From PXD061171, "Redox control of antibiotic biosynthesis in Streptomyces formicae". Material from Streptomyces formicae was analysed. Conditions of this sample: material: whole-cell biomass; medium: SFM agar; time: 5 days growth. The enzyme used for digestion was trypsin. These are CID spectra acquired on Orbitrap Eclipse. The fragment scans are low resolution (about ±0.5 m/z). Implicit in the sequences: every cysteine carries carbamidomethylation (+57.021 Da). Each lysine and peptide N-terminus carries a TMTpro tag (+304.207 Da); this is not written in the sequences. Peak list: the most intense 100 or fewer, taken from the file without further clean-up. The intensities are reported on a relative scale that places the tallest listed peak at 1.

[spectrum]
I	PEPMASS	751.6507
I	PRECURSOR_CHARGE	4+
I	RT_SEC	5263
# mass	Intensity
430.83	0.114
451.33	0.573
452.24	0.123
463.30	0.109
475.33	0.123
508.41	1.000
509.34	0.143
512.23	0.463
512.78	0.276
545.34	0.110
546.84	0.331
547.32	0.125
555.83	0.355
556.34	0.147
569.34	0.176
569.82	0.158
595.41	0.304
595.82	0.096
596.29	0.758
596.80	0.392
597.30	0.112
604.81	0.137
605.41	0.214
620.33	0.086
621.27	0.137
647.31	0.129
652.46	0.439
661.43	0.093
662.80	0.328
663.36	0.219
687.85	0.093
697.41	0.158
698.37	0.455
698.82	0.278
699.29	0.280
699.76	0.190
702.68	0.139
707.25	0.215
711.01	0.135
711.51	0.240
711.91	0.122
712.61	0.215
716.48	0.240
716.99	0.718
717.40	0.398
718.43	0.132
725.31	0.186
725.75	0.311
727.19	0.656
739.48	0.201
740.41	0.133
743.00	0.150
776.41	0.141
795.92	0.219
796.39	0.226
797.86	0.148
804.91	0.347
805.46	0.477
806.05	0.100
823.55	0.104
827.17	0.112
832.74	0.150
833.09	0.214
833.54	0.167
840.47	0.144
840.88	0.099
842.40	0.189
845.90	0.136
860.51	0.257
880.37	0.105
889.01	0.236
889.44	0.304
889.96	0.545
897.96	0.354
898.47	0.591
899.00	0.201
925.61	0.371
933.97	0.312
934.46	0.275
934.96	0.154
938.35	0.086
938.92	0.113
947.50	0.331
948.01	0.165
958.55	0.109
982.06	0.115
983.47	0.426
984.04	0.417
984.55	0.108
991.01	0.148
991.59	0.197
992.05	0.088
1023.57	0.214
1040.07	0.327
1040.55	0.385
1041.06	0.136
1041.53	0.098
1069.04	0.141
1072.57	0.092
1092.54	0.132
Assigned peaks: 451.33 = y1+ +K | 508.41 = y2+ +G | 595.41 = y3+ +S | 652.46 = y4+ +G | 739.48 = y5+ +S | 925.61 = y7+ +GE | 804.91 = y14++ | 840.47 = y15++ +A | 897.96 = y16++ +D | 947.50 = y17++ +V | 1072.57 = y19++ +YS | 475.33 = b2+ +AV | 647.31 = b4+ +N(+0.98)G | 860.51 = b6+ +VN | 1023.57 = b7+ +Y | 727.19 = b12++ | 933.97 = b16++ | 983.47 = b17++ +V | 1040.07 = b18++ +L | 452.24 = y1+ 13C | 509.34 = y2+ 13C
Rank 1: AVN(+0.98)GVNYSVDAGETLAVLGESGSGK - 90%; alternatively AVNGVN(+0.98)YSVDAGETLAVLGESGSGK - 5%
Localization is not certain.
Formula: C117[13C]14H213N29[15N]4O46
Calculated monoisotopic mass: 3002.5694 Da
Precursor neutral mass: 3002.574 Da
Order not shown by the fragments: A1-V2, N3-G4, V5-N6, E13-A16, G19-E20